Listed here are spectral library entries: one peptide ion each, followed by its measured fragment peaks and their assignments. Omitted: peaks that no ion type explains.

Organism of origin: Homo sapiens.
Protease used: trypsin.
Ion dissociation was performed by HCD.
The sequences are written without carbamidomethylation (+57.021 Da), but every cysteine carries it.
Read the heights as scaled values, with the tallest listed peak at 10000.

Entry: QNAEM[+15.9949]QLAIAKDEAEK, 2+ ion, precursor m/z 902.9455
129.103 ... 331 (y1-H2O)
147.113 ... 371 (y1)
243.109 ... 371 (b2)
276.155 ... 685 (y2)
347.195 ... 335 (y3)
426.163 ... 381 (b4-NH3)
476.237 ... 1046 (y4)
591.262 ... 1333 (y5)
701.257 ... 392 (b6-NH3)
719.357 ... 1050 (y6)
781.888 ... 541 (y14^2)
790.399 ... 2104 (y7)
814.340 ... 1429 (b7-NH3)
870.945 ... 1941 (precursor-CH4SO^2)
893.936 ... 3765 (precursor-H2O^2)
894.433 ... 10000 (precursor-NH3^2)
974.516 ... 2534 (y9)
1087.604 ... 656 (y10)
1215.671 ... 487 (y11)
Estimated confidence: very strong

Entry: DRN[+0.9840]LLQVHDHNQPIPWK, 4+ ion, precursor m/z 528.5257
110.072 ... 660 (imm H)
129.102 ... 881 (y1-H2O)
130.086 ... 626 (y1-NH3)
147.113 ... 786 (y1)
159.091 ... 336 (imm W)
183.149 ... 1486 (int. PI-CO)
211.144 ... 414 (int. PI)
243.110 ... 401 (int. NQ)
252.109 ... 261 (int. HN)
253.092 ... 501 (int. HD)
256.145 ... 1277 (int. PW-CO)
272.135 ... 193 (b2)
284.140 ... 3059 (int. PW)
320.696 ... 425 (y5^2)
333.193 ... 865 (y2)
387.162 ... 725 (b3)
412.235 ... 603 (y3-H2O)
430.245 ... 10000 (y3)
448.555 ... 249 (b11^3)
482.242 ... 385 (b4-H2O)
491.240 ... 959 (b12^3)
500.247 ... 1909 (b4)
504.197 ... 203 (int. HDHN)
543.331 ... 468 (y4)
546.778 ... 265 (b9^2)
585.337 ... 222 (a5)
613.331 ... 1600 (b5)
615.308 ... 771 (b10^2)
636.316 ... 410 (y10^2)
640.382 ... 5015 (y5)
672.328 ... 1170 (b11^2)
685.854 ... 247 (y11^2)
727.349 ... 196 (b12-H2O^2)
727.842 ... 565 (b12-NH3^2)
736.356 ... 1393 (b12^2)
741.389 ... 1196 (b6)
751.419 ... 525 (y6-NH3)
812.461 ... 257 (a7)
840.457 ... 542 (b7)
977.515 ... 259 (b8)
1092.545 ... 448 (b9)
Estimated confidence: very strong